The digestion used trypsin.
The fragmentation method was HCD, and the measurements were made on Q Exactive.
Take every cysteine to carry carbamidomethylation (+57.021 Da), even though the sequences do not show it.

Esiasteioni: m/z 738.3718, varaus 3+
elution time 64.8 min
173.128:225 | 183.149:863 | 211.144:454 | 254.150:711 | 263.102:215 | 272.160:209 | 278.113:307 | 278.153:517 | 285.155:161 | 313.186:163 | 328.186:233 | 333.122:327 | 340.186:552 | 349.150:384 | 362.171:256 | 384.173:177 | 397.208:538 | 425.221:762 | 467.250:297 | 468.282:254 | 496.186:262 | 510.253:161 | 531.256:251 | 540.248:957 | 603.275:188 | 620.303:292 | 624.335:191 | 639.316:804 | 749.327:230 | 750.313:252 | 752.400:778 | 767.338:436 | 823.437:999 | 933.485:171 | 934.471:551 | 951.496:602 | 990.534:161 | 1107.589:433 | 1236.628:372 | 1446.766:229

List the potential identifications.
ASIYNAM[+15.9949]PLEGVQALVDFMK
Confidence in the match: very high

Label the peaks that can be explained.
mz,ion
278.153,y2
425.221,y3
540.248,y4
639.316,y5
752.400,y6
823.437,y7
951.496,y8
1107.589,y10
1236.628,y11
1446.766,y13
272.160,b3
620.303,b6
767.338,b7
933.485,y8-H2O
934.471,y8-NH3
467.250,y8-H2O^2+
254.150,b3-H2O
531.256,b5-H2O
603.275,b6-NH3
749.327,b7-H2O
750.313,b7-NH3
183.149,internal-PL-CO
211.144,internal-PL
263.102,internal-DF
278.113,internal-YN
285.155,internal-GVQ
313.186,internal-QAL
328.186,internal-LVD
333.122,internal-NAM[+15.9949]
340.186,internal-PLE
349.150,internal-YNA
362.171,internal-VDF
397.208,internal-PLEG
496.186,internal-YNAM[+15.9949]
624.335,internal-PLEGVQ

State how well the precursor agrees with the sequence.
We calculate m/z 738.3709, so the error is +1.2 ppm.

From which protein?
Phosphoserine aminotransferase (serC, B6EHR4), residues 334 to 353.

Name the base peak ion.
m/z 823.437 corresponds to y7, i.e. the last 7 residues (ALVDFMK), charge 1+.